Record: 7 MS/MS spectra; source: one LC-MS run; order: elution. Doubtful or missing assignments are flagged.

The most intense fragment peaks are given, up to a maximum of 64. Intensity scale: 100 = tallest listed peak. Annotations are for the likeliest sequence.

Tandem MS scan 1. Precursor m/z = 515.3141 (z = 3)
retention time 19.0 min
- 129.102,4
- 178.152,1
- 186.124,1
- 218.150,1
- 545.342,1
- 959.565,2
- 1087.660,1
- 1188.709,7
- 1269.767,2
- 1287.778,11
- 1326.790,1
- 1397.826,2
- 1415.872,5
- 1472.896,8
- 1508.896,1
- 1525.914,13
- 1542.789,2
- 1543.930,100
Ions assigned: y2 +AK at 218.15, y5 +AQK at 545.34, y9 at 959.57, y10 +K at 1087.66, y11 +T at 1188.71, y12 +V at 1287.78, y13 +K at 1415.87, y14 +G at 1472.90, b13 at 1326.79, b14 +A at 1397.83, y1-H2O at 129.10, y12-H2O at 1269.77, precursor at 1543.93
Call: AGKVTKSAQKAQKAK (confidence 0.99)
Molecular formula: C66H122N22O20
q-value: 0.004
Stretches of unproven order: S7-K10, A11-K13

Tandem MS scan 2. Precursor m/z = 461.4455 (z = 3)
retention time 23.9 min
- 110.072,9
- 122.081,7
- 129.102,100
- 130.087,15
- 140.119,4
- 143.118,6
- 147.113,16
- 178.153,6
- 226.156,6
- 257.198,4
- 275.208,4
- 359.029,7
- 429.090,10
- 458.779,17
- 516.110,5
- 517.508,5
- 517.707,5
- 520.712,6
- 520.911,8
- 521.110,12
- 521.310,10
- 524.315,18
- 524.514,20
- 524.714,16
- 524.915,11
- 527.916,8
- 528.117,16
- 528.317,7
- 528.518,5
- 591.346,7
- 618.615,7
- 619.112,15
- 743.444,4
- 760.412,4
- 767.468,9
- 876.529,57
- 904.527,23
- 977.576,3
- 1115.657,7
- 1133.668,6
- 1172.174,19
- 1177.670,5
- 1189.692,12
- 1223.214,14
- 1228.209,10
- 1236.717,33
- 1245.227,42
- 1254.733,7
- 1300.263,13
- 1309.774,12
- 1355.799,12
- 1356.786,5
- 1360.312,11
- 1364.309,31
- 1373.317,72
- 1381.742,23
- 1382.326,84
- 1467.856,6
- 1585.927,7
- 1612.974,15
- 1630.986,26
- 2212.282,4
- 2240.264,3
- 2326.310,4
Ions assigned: no ion series assigned
Call: unidentified

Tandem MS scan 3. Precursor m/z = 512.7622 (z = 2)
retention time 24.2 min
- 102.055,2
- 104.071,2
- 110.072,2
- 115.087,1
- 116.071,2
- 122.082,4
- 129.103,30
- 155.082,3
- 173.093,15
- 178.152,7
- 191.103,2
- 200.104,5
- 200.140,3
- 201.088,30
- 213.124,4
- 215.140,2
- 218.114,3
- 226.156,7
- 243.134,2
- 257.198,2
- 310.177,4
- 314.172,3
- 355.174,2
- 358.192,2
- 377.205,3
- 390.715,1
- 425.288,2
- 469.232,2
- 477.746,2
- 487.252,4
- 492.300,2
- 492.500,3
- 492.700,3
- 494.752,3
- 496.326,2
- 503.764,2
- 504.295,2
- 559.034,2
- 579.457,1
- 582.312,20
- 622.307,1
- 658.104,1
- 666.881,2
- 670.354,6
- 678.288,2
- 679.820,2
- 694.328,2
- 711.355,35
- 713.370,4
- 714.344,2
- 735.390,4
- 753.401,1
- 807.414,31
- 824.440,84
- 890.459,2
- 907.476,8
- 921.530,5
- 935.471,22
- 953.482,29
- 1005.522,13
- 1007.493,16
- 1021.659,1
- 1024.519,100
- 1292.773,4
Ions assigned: y2 +QA at 218.11, y3 +H at 355.17, y5 +AR at 582.31, y6 +E at 711.36, y7 +L at 824.44, y8 +E at 953.48, b2 +AE at 201.09, b3 +L at 314.17, b6 +EAR at 670.35, b7 +H at 807.41, b8 +Q at 935.47, y2-H2O at 200.10, y6-NH3 at 694.33, a2 at 173.09, a8 at 907.48, precursor at 1024.52, internal EL-CO at 215.14, internal EL at 243.13, imm. E at 102.06, imm. H at 110.07
Call: AELEARHQA (confidence 0.99)
Molecular formula: C42H69N15O15
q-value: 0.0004
Stretches of unproven order: A5-R6

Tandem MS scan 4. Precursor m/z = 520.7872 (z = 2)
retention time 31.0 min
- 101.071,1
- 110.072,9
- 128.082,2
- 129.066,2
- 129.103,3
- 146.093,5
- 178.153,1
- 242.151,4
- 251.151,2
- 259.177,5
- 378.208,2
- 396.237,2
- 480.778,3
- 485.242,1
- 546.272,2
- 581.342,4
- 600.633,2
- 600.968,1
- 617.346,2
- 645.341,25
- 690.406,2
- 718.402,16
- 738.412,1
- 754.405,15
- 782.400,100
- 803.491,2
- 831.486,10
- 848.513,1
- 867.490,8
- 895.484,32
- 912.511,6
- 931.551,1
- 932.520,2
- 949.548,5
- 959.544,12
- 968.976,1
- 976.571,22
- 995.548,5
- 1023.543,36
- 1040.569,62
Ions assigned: no ion series assigned
Call: unassigned

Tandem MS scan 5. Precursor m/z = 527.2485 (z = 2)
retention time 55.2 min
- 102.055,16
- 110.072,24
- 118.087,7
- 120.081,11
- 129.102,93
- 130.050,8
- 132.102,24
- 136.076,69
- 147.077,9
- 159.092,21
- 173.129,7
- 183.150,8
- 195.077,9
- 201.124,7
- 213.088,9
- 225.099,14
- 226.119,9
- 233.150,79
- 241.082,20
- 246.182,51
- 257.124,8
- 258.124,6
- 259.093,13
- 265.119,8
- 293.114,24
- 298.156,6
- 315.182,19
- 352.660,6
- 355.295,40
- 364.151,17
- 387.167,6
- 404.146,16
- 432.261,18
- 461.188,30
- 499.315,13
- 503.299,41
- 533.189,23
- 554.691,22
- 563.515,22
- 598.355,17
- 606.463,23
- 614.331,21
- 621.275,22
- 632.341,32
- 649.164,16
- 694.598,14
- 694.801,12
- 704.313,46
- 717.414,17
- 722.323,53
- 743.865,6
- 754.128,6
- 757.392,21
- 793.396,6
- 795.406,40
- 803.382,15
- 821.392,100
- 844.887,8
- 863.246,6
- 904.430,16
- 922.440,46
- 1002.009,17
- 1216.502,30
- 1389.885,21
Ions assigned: y1 +V at 118.09, y2 +K at 246.18, y3 +W at 432.26, y4 +A at 503.30, y5 +E at 632.34, y6 +Y at 795.41, b2 +EE at 259.09, y5-H2O at 614.33, b2-H2O at 241.08, b3-H2O at 404.15, b4-H2O at 533.19, a1 at 102.06, internal YEA at 364.15, internal EAW at 387.17, imm. Y at 136.08, imm. W at 159.09
Call: EEYEAWKV (confidence 0.99)
Molecular formula: C49H68N10O16
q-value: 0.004
Stretches of unproven order: none

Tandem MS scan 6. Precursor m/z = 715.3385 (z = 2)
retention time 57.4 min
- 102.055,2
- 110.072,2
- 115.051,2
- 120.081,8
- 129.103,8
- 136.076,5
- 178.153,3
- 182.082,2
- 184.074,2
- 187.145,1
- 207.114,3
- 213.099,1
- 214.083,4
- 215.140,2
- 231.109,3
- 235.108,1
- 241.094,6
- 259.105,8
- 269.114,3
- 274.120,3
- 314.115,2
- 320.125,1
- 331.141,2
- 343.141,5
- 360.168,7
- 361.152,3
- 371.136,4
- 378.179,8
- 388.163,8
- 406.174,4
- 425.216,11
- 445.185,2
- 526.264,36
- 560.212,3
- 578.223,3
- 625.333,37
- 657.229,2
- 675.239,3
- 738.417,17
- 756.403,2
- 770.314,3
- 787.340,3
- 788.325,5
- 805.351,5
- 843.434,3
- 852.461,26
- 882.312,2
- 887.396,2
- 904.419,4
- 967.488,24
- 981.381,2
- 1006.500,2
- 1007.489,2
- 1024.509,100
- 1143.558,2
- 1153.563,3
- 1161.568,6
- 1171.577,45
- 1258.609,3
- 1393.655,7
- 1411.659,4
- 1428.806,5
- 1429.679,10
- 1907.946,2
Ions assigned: y1 +Y at 182.08, y2 +S at 269.11, y3 +R at 425.22, y4 +T at 526.26, y5 +V at 625.33, y6 +L at 738.42, y7 +N at 852.46, y8 +D at 967.49, y9 +G at 1024.51, y10 +F at 1171.58, y11 +S at 1258.61, b2 +GG at 115.05, b4 +GS at 259.11, b5 +F at 406.17, b7 +GD at 578.22, b9 +NL at 805.35, b10 +V at 904.42, b12 +TR at 1161.57, y9-H2O at 1006.50, y9-NH3 at 1007.49, y10-H2O at 1153.56, b4-H2O at 241.09, b5-H2O at 388.16, b6-H2O at 445.19, b7-H2O at 560.21, b8-NH3 at 675.24, b9-H2O at 787.34, b9-NH3 at 788.33, b10-NH3 at 887.40, b12-H2O at 1143.56, a4 at 231.11, a5 at 378.18, precursor at 1429.68, internal SF-CO at 207.11, internal SF at 235.11, internal FGD at 320.13, imm. F at 120.08, imm. Y at 136.08
Call: GGGSFGDNLVTRSY (confidence 0.99)
Molecular formula: C61H92N18O22
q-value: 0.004
Stretches of unproven order: none

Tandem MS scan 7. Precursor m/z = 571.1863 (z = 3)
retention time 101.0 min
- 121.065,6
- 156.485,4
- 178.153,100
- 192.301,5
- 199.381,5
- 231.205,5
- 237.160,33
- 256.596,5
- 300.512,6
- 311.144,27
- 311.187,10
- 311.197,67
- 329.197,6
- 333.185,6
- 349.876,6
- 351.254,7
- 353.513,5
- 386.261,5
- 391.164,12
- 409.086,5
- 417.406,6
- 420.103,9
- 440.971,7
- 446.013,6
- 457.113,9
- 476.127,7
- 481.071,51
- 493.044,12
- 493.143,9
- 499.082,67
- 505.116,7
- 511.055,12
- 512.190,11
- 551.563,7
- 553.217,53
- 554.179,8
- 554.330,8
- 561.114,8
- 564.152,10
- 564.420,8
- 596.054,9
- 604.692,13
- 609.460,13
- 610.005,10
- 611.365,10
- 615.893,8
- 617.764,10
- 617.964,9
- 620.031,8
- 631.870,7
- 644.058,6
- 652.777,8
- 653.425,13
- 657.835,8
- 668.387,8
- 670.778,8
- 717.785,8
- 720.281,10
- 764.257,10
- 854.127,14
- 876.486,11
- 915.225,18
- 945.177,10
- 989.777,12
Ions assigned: no ion series assigned
Call: no reliable match

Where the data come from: The material is from Homo sapiens. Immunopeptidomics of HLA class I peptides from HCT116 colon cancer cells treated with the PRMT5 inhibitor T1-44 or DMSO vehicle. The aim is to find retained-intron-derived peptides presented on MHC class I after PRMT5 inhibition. HLA class I complexes immunoprecipitated with W6/32 antibody, eluted with acetic acid, peptides separated on ProSwift RP-1S into two pooled fractions (even/odd), label-free, Orbitrap Fusion Lumos. Recorded for this sample: strain: HCT116; material: colon cancer cells. Undigested sample; no protease applied. Acquisition was done on Orbitrap Fusion Lumos.